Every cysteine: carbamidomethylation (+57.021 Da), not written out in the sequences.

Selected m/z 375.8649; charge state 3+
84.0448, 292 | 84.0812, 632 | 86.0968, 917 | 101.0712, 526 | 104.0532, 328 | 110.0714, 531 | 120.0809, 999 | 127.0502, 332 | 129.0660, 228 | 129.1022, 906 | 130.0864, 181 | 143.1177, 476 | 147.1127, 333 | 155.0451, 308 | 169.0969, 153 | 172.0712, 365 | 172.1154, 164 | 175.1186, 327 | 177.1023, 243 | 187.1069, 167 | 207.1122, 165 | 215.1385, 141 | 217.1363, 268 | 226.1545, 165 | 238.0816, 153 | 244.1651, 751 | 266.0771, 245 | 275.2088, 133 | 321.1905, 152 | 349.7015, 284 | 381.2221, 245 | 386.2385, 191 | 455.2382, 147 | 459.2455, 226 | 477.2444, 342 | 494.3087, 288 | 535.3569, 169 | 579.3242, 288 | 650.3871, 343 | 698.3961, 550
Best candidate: GNQGAGFLHPK, probability 99%
Mods: none
Calculated monoisotopic mass: 1124.5727 Da
Precursor mass error: +0.2 ppm
Bond coverage: 7 of 10
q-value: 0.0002
Precursor neutral mass: 1124.573 Da
Order not fixed by the main ion series: G1-N2, Q3-A5
Peak assignments: 84.0448 (imm(Q-NH3)), 84.0812 (imm(K-NH3)), 86.0968 (imm(L/I)), 101.0712 (imm(Q)), 110.0714 (imm(H)), 120.0809 (imm(F)), 129.0660 (int(GA)), 129.1022 (y1-H2O), 130.0864 (y1-NH3), 147.1127 (y1), 155.0451 (b2-NH3), 172.0712 (b2), 226.1545 (y2-H2O), 244.1651 (y2), 321.1905 (y5 2+), 349.7015 (y6 2+), 381.2221 (y3), 455.2382 (int(GFLH)), 494.3087 (y4), 698.3961 (y6)

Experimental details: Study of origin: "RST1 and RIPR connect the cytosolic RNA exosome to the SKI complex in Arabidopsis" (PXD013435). The sample was sourced from Arabidopsis thaliana. Conditions of this sample: strain: Col-0; material: flower buds. The digestion used trypsin. MS used: Q Exactive.